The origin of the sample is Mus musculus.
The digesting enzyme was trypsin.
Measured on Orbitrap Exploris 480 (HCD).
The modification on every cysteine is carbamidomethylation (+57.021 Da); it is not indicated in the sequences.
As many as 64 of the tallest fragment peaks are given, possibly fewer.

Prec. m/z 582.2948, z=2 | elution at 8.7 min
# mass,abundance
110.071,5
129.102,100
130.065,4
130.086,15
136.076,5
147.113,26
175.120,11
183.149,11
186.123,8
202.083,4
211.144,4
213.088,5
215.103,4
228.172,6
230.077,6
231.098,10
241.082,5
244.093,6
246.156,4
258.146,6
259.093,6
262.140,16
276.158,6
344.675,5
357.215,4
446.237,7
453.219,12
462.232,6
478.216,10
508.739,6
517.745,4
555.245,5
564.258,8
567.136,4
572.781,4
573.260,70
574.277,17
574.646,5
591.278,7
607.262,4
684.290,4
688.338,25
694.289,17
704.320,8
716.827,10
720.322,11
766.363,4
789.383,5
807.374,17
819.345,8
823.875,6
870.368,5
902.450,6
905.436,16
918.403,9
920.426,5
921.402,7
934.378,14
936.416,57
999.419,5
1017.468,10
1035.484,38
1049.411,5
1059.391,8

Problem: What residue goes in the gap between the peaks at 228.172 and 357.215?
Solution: Observed 129.043, residue mass 129.043, matched to glutamate (E).

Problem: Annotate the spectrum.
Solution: y1 147.113; y2 262.140; y4 478.216; y7 807.374; y8 936.416; y9 1035.484; b2 228.172; b3 357.215; b8 902.450; b9 1017.468; y1-H2O 129.102; y1-NH3 130.086; y5-NH3 574.277; y8-H2O 918.403; b2-NH3 211.144

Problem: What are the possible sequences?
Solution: KVEDTISEDK
Est. probability: 0.99

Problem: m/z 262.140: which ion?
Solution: mz=262.140; ion=y2; description=the last 2 residues (DK), charge 1+

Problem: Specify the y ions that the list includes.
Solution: y1, y2, y4, y7, y8 and y9.

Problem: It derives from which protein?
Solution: Tip-associated protein (Nxf3, Q4ZGD9), residues 536 to 545.